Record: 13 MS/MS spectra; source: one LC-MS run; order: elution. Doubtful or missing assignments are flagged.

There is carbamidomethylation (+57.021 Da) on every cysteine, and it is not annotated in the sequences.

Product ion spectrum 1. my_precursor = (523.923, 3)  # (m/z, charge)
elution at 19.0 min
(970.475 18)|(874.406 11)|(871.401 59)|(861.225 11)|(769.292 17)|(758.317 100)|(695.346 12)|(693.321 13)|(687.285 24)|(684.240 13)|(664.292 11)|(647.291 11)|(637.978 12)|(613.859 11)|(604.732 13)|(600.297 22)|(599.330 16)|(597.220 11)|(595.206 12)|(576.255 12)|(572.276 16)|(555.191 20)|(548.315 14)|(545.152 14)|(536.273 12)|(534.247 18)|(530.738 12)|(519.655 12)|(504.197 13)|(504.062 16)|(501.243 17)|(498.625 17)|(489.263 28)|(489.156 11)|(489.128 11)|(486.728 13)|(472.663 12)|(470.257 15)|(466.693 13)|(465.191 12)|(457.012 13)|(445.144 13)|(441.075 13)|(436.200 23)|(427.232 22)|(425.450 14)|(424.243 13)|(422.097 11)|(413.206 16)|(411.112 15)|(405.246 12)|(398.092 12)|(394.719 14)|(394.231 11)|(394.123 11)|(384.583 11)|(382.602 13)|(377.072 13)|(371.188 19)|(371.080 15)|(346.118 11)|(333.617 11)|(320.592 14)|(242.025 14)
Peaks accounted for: 413.206 -> y3+ +EHK; 687.285 -> y5+ +NC; 758.317 -> y6+ +A; 871.401 -> y7+ +I; 436.200 -> y7++; 970.475 -> y8+ +V; 600.297 -> b5+; 346.118 -> int(ANC); 371.188 -> int(QIE); 470.257 -> int(IEQV)
Peptide call: TQIEQVIANCEHK
Posterior probability: 90%
Molecular formula: C65H108N20O23S | Calculated monoisotopic mass: 1568.7617 Da | Bonds covered: 5 of 12

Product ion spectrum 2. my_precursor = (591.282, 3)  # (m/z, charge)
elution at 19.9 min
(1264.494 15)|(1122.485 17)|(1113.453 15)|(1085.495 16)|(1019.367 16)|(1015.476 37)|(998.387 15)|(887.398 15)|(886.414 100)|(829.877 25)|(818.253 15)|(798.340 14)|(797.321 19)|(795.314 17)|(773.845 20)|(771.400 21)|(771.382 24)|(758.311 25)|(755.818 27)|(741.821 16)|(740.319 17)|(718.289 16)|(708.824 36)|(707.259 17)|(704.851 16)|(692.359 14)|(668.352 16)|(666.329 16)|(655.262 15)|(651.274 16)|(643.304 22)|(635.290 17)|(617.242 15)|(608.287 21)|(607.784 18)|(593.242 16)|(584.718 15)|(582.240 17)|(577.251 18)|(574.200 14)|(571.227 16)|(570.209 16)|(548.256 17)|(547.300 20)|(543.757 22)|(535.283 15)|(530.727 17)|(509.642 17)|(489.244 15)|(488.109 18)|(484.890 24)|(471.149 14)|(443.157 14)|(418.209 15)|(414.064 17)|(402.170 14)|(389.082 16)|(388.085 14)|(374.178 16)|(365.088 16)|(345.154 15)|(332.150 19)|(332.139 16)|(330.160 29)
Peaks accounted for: 547.300 -> y5+; 771.400 -> y7+ +SH; 886.414 -> y8+ +D; 607.784 -> y11++ +EAQ; 643.304 -> y12++ +A; 708.824 -> y13++ +M; 829.877 -> y15++ +LE; 608.287 -> y11++ iso1
Peptide call: LLEMAEAQDSHTEVAK
Posterior probability: 90%
Molecular formula: C74H122N20O28S | Calculated monoisotopic mass: 1770.8458 Da | Bonds covered: 7 of 15

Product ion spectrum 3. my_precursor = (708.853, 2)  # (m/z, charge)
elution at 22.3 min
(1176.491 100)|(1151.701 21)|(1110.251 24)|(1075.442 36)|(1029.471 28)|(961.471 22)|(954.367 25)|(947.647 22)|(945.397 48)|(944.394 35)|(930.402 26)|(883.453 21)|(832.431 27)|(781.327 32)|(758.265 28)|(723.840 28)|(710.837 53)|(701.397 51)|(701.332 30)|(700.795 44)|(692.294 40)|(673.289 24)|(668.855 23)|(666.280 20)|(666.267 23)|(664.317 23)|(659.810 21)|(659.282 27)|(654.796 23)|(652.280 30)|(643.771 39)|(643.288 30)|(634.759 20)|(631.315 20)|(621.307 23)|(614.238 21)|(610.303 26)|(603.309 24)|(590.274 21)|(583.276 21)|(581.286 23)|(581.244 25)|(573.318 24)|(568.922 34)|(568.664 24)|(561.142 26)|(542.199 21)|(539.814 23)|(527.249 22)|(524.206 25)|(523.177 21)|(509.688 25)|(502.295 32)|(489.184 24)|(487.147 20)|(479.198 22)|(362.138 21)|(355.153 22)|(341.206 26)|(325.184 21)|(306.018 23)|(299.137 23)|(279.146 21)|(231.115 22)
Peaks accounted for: 502.295 -> y5+; 701.397 -> y7+ +QA; 832.431 -> y8+ +M; 961.471 -> y9+ +E
Peptide call: VIDQEMQAIGGQK
Posterior probability: 60%

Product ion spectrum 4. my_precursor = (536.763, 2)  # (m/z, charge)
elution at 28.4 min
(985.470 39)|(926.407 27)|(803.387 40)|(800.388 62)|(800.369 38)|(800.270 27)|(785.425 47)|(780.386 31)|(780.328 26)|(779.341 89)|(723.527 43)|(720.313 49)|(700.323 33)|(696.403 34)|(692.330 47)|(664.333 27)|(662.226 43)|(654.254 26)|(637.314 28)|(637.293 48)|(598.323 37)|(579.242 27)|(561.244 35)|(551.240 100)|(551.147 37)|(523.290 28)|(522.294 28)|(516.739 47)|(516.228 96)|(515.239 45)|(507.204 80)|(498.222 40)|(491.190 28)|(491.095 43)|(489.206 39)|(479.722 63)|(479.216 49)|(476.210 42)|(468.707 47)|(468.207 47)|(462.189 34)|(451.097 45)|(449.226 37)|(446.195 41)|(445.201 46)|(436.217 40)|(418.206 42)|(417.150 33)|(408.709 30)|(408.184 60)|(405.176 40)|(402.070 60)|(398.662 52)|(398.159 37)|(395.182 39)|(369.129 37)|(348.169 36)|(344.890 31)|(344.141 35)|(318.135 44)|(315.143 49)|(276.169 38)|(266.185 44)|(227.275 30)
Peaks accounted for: 522.294 -> y4+; 637.314 -> y5+ +D; 800.388 -> y6+ +Y; 436.217 -> b4+; 551.240 -> b5+ +D; 664.333 -> b6+ +L; 276.169 -> y2-H2O+; 418.206 -> b4-H2O+
Peptide call: SGKYDLDFK
Posterior probability: 55%

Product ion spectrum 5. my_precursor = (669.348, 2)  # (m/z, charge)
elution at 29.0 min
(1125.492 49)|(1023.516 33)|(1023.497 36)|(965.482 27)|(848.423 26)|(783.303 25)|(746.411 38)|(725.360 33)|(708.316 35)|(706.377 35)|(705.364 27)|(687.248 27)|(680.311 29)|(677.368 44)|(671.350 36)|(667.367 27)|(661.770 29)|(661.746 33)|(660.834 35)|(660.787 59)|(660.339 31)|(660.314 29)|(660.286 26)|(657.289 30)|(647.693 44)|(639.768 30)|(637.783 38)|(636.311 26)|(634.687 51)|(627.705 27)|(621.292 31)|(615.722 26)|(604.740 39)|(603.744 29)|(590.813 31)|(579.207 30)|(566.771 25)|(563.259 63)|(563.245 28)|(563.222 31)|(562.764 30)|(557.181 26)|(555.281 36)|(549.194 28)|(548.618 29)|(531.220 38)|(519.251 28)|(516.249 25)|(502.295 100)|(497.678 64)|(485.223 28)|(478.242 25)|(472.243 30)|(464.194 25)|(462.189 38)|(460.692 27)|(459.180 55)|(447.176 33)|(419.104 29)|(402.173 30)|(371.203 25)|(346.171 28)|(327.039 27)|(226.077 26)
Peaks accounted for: 502.295 -> y4+; 746.411 -> y6+ +LM; 1023.516 -> y8+ +YN; 478.242 -> b3+ +KWY; 705.364 -> b5+ +NL; 677.368 -> a5+; 660.339 -> parent-H2O++; 660.834 -> parent-NH3++
Peptide call: KWYNLMIQNK
Posterior probability: 55%

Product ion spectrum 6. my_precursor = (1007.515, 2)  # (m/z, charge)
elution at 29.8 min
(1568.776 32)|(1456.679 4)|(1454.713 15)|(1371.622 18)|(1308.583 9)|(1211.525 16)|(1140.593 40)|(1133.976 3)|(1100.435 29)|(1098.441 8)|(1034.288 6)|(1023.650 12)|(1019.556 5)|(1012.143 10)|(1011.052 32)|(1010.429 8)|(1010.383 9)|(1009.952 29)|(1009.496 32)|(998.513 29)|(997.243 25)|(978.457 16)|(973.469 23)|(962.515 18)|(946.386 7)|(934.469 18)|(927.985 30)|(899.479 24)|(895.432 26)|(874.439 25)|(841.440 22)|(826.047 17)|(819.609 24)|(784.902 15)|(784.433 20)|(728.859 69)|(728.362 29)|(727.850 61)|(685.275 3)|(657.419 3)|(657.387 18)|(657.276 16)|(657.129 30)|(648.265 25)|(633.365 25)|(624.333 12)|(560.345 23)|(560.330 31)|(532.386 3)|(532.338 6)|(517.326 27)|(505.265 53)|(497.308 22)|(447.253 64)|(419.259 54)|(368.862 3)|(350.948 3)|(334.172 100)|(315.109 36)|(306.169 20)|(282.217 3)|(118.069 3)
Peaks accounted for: 1140.593 -> y9+; 727.850 -> y12++ +PGC; 334.172 -> b3+ +GYL; 447.253 -> b4+ +L; 560.330 -> b5+ +L; 657.387 -> b6+ +P; 874.439 -> b8+ +GC; 934.469 -> b16++; 419.259 -> a4+; 532.338 -> a5+; 998.513 -> parent-H2O++; 315.109 -> int(PGC); 685.275 -> int(PGCPCL)
Peptide call: GYLLLPGCPCLHHHIVK
Posterior probability: 90%
Molecular formula: C92H144N26O21S2 | Calculated monoisotopic mass: 2013.0441 Da | Bonds covered: 6 of 16

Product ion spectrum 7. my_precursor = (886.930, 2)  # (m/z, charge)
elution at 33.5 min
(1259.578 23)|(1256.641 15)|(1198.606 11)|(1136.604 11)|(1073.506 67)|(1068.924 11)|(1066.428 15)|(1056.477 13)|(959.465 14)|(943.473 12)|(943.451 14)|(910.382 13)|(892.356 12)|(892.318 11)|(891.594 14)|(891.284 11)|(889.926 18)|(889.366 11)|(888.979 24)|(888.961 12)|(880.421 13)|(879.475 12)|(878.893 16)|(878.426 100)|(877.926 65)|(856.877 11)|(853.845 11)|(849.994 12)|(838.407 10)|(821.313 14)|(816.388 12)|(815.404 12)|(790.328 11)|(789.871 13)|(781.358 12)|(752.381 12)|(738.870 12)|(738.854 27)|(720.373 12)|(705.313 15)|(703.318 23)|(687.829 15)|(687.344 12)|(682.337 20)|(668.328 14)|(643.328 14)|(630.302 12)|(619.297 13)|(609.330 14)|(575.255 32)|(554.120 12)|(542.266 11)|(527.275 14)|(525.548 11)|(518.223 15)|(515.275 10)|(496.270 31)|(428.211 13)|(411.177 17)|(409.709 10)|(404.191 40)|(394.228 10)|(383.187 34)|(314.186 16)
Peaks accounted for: 404.191 -> y3+ +PCK; 575.255 -> y5+ +GN; 703.318 -> y6+ +Q; 959.465 -> y8+ +QK; 1073.506 -> y9+ +N; 1259.578 -> y10+ +W; 630.302 -> y10++; 1198.606 -> b10+; 1056.477 -> y9-NH3+; 383.187 -> b4-H2O+; 496.270 -> b5-H2O+; 682.337 -> b6-H2O+; 527.275 -> b9-NH3++; 877.926 -> parent-H2O++; 878.426 -> parent-NH3++; 542.266 -> int(IWNQ)
Peptide call: EGLTIWNQKQGNPCK
Posterior probability: 90%
Molecular formula: C76H121N23O24S | Calculated monoisotopic mass: 1771.8676 Da | Bonds covered: 6 of 14

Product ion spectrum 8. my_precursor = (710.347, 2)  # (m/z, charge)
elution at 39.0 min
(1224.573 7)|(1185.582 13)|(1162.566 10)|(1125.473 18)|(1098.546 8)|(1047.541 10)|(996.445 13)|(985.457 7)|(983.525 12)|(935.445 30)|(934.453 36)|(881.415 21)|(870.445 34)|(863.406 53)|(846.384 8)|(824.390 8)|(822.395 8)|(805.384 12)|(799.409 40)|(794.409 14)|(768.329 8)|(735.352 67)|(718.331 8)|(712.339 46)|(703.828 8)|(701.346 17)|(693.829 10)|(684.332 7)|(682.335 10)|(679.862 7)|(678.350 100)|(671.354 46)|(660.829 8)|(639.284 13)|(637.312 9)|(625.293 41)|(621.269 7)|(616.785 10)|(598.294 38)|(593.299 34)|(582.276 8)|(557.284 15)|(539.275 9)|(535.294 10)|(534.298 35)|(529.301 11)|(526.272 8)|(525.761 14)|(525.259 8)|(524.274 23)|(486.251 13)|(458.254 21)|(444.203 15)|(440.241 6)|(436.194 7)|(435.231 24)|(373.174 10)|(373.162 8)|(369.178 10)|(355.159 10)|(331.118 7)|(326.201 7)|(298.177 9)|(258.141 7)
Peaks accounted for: 435.231 -> y3+ +LM[+15.9949]R; 598.294 -> y4+ +Y; 735.352 -> y5+ +H; 863.406 -> y6+ +Q; 934.453 -> y7+ +A; 1047.541 -> y8+ +L; 524.274 -> y8++; 1162.566 -> y9+ +D; 625.293 -> y10++ +S; 258.141 -> b3+ +GIS; 373.174 -> b4+ +D; 486.251 -> b5+ +L; 557.284 -> b6+ +A; 822.395 -> b8+ +QH; 985.457 -> b9+ +Y; 1098.546 -> b10+ +L; 534.298 -> y4-CH4SO+; 671.354 -> y5-CH4SO+; 718.331 -> y5-NH3+; 799.409 -> y6-CH4SO+; 846.384 -> y6-NH3+; 870.445 -> y7-CH4SO+; 983.525 -> y8-CH4SO+; 1185.582 -> y10-CH4SO+; 593.299 -> y10-CH4SO++; 616.785 -> y10-NH3++; 355.159 -> b4-H2O+; 539.275 -> b6-H2O+; 805.384 -> b8-NH3+; 458.254 -> a5+; 794.409 -> a8+; 678.350 -> parent-CH4SO++; 701.346 -> parent-H2O++
Peptide call: GISDLAQHYLM[+15.9949]R
Posterior probability: 99%
Molecular formula: C61H98N18O19S | Calculated monoisotopic mass: 1418.6976 Da | Bonds covered: 9 of 11

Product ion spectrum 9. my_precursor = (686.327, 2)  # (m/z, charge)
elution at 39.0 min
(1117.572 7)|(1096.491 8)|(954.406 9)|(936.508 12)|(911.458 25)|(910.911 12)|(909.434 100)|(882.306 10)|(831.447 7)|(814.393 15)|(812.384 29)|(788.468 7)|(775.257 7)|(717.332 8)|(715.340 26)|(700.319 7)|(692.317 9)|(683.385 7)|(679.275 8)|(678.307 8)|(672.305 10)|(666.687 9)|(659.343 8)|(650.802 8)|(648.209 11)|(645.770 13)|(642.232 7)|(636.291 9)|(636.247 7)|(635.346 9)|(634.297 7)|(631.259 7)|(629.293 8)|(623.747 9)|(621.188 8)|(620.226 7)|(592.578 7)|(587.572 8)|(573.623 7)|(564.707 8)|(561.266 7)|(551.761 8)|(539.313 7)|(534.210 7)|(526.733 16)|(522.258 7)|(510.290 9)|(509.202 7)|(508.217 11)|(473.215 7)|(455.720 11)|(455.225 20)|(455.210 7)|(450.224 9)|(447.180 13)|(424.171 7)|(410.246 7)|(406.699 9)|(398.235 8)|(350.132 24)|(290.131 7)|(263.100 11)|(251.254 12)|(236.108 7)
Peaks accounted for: 715.340 -> y6+; 812.384 -> y7+ +P; 406.699 -> y7++; 909.434 -> y8+ +P; 455.225 -> y8++; 350.132 -> b3+ +SFD; 634.297 -> y11-NH3++
Peptide call: SFDIPPPPMNEK
Posterior probability: 90%
Molecular formula: C62H94N14O19S | Calculated monoisotopic mass: 1370.6540 Da | Bonds covered: 4 of 11

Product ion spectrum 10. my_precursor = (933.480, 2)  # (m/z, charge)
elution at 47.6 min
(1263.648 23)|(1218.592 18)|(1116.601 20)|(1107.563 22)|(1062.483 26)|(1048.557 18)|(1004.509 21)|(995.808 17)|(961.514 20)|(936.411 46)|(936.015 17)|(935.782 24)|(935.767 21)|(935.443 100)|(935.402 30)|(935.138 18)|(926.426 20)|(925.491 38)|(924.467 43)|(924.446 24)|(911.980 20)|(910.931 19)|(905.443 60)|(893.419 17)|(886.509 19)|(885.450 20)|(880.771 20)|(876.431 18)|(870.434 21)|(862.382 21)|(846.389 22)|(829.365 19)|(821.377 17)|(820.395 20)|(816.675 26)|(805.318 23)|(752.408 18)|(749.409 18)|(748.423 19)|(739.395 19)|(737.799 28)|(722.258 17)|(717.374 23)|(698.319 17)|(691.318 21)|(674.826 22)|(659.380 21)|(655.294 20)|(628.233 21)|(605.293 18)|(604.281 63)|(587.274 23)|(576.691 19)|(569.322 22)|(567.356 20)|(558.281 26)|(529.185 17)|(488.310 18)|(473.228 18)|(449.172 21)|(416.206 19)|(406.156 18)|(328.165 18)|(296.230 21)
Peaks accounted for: 717.374 -> y6+; 905.443 -> y8+ +ST; 1004.509 -> y9+ +V; 961.514 -> b8+; 1048.557 -> b9+ +S; 473.228 -> y4-NH3+; 587.274 -> y5-NH3+; 674.826 -> y12-NH3++; 924.467 -> parent-H2O++
Peptide call: KVICFVDVSTLNVEDK
Posterior probability: 90%
Molecular formula: C82H136N20O27S | Calculated monoisotopic mass: 1864.9605 Da | Bonds covered: 4 of 15

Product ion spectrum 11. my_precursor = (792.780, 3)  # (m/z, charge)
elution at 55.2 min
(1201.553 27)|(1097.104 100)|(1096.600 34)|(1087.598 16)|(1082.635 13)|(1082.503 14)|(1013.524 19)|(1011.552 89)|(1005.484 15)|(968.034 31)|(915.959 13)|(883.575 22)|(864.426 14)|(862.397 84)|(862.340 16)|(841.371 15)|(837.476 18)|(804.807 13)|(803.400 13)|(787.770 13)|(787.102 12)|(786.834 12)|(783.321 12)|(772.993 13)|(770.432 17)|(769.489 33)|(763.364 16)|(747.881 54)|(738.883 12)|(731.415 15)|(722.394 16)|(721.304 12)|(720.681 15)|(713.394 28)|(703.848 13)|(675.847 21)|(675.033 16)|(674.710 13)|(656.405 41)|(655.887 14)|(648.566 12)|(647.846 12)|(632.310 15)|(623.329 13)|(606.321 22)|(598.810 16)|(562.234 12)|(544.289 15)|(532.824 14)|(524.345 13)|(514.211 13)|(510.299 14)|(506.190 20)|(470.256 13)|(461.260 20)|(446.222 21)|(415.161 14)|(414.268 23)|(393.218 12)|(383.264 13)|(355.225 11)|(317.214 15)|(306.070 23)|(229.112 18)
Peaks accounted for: 317.214 -> y3+ +GLK; 414.268 -> y4+ +P; 656.405 -> y6+ +NK; 769.489 -> y7+ +L; 1082.635 -> y10+ +EAI; 837.476 -> y15++; 968.034 -> y17++ +NF; 1011.552 -> y18++ +S; 1096.600 -> y20++ +GI; 355.225 -> b4+; 647.846 -> b12++; 747.881 -> b14++ +EA; 532.824 -> y10-H2O++; 1087.598 -> y20-H2O++; 703.848 -> b13-NH3++; 738.883 -> b14-H2O++; 787.102 -> parent-NH3+++; 470.256 -> int(LQVE)
Peptide call: AIGISNFNHLQVEAILNKPGLK
Posterior probability: 90%
Molecular formula: C108H178N30O30 | Calculated monoisotopic mass: 2375.3325 Da | Bonds covered: 10 of 21

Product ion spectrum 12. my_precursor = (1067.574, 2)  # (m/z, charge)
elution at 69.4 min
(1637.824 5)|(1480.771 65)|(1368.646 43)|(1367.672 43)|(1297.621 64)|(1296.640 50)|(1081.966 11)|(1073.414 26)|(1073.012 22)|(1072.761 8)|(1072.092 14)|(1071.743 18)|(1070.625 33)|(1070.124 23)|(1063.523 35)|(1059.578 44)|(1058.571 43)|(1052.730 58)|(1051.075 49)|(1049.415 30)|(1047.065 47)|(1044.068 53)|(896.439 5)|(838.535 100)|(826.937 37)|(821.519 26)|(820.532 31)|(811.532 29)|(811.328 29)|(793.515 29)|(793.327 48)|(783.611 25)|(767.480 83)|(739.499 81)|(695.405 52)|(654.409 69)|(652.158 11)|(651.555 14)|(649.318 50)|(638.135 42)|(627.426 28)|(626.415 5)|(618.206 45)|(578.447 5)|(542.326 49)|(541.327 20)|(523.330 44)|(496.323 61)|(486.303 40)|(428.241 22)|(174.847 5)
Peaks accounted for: 486.303 -> y4+; 1296.640 -> y11+; 1367.672 -> y12+ +A; 1480.771 -> y13+ +L; 541.327 -> b6+; 654.409 -> b7+ +L; 838.535 -> b9+ +LA; 523.330 -> b6-H2O+; 820.532 -> b9-H2O+; 1058.571 -> parent-H2O++
Peptide call: IGSLLGLLAPHSCDTLPTIR
Posterior probability: 90%
Molecular formula: C94H160N26O28S | Calculated monoisotopic mass: 2133.1616 Da | Bonds covered: 5 of 19

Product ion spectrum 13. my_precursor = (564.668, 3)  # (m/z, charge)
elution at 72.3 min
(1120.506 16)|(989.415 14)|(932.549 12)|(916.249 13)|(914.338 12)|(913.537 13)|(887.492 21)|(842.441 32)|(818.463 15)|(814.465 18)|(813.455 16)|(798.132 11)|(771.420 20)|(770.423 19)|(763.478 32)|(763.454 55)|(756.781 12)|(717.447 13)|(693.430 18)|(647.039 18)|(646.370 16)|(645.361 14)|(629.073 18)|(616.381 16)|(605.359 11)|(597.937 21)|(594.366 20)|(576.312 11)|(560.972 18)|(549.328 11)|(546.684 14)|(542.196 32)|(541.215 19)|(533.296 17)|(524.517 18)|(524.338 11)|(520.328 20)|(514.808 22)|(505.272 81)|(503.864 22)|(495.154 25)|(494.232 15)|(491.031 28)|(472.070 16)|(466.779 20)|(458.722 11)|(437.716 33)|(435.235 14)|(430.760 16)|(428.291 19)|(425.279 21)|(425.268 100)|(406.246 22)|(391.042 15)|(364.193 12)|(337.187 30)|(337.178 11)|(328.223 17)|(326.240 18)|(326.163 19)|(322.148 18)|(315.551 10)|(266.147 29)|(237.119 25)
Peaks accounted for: 328.223 -> y3+ +PLV; 425.279 -> y4+ +P; 326.240 -> b3+ +LVL; 524.338 -> b5+ +TP; 763.478 -> b8+ +PAA; 913.537 -> b10-H2O+
Peptide call: LVLTPPAAPAPAPAPPLV
Posterior probability: 90%
Molecular formula: C82H134N18O20 | Calculated monoisotopic mass: 1691.0022 Da | Bonds covered: 5 of 17

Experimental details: The sample: organism: Macaca fascicularis; material: sperm. The enzyme used for digestion was trypsin. Mass spectrometer used: timsTOF Pro.